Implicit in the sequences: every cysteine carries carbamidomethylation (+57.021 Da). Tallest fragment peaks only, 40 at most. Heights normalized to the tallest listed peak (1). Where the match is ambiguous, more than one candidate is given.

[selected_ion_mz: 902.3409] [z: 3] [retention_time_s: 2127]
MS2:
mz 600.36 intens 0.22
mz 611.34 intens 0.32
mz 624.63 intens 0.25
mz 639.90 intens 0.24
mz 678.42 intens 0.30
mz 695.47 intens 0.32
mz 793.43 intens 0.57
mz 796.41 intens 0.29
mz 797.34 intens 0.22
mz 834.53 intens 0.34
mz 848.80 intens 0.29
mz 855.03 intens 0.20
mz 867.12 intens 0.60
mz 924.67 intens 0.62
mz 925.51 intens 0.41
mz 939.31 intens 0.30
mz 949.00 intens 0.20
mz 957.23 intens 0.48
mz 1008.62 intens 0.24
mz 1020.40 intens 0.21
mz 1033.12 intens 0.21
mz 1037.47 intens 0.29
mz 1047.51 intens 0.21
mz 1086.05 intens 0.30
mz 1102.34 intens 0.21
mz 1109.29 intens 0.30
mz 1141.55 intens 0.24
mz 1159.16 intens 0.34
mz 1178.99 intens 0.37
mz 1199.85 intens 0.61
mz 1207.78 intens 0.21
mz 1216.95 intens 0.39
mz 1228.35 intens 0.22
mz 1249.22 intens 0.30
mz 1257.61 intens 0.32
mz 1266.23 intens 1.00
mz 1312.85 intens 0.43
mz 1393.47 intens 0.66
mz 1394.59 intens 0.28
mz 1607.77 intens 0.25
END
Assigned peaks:
678.42,y5
793.43,y6 +D
1037.47,y8 +ED
611.34,y10^2+ +SD[Dehydrated]
639.90,y11^2+ +G
1393.47,y12 +D
1228.35,y21^2+
624.63,b5
796.41,b7 +GD
924.67,b8 +Q
600.36,b10^2+ +DC
1312.85,b11 +L
957.23,b17^2+
1159.16,b20^2+ +DCE
1266.23,b22^2+ +DV
1020.40,y8-NH3
1207.78,b21-H2O^2+
925.51,b8 isotope
1394.59,y12 isotope
Call: HLVCNGDQDCLDGSD[Dehydrated]EDDCEDVR
Estimated confidence: 0.45
Alternatives: HLVCNGDQDCLD[Dehydrated]GSDEDDCEDVR (prob. 0.25); HLVCNGDQDCLDGS[Dehydrated]DEDDCEDVR (prob. 0.10); none of these (prob. 0.20)
The fragments leave the site open.
Protein: Complement component C8 alpha chain (C8A, P07357)
Location: 112-134
Neutral mass: 2704.001 Da

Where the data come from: Origin (species): Homo sapiens. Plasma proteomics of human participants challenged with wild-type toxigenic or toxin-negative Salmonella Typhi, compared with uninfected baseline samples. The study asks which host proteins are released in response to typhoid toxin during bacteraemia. Experimental condition: material: blood plasma, immunodepleted of 14 abundant proteins. The protein sample was treated with trypsin for digestion. Note that the data were acquired on LTQ Orbitrap Elite with CID fragmentation. Fragments were measured at unit resolution, so match them within 0.5 m/z.